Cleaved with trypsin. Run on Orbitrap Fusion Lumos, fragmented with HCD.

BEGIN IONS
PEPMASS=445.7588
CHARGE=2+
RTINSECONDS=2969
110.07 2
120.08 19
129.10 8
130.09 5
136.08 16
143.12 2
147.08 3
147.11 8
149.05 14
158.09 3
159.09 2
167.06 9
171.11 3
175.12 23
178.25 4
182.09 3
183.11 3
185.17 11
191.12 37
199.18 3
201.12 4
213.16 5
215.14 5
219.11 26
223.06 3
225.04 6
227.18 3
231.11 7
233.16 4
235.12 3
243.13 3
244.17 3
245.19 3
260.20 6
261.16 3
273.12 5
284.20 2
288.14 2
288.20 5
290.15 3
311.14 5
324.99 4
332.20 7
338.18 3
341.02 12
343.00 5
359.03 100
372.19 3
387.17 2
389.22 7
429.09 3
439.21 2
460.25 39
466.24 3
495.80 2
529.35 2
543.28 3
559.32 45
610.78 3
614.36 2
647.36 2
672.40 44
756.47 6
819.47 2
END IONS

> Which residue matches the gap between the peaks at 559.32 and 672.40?
Between the peaks lies a gap of 113.08, matching leucine or isoleucine (L/I), for which the residue mass is 113.08.

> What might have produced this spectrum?
AFLVAVDR (99%)

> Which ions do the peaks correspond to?
| m/z | ion |
|---|---|
| 175.12 | y_1 |
| 290.15 | y_2 |
| 389.22 | y_3 |
| 460.25 | y_4 |
| 559.32 | y_5 |
| 672.40 | y_6 |
| 819.47 | y_7 |
| 219.11 | b_2 |
| 332.20 | b_3 |
| 158.09 | y_1-NH3 |
| 273.12 | y_2-NH3 |
| 372.19 | y_3-NH3 |
| 191.12 | a_2 |
| 143.12 | int VA-CO |
| 171.11 | int VA |
| 185.17 | int LV-CO |
| 213.16 | int LV |
| 233.16 | int FL-CO |
| 261.16 | int FL |
| 284.20 | int LVA |
| 120.08 | imm F |

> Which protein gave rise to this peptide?
Type I restriction enzyme endonuclease subunit (Moth_1670, Q2RHW7), residues 526 to 533; it is shared, with other genes numbering 1.

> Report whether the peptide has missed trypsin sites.
Missed cleavages: none.

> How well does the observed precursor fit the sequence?
theoretical_mz=445.7584; error=+1.0 ppm.

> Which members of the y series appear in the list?
y1, y2, y3, y4, y5, y6 and y7.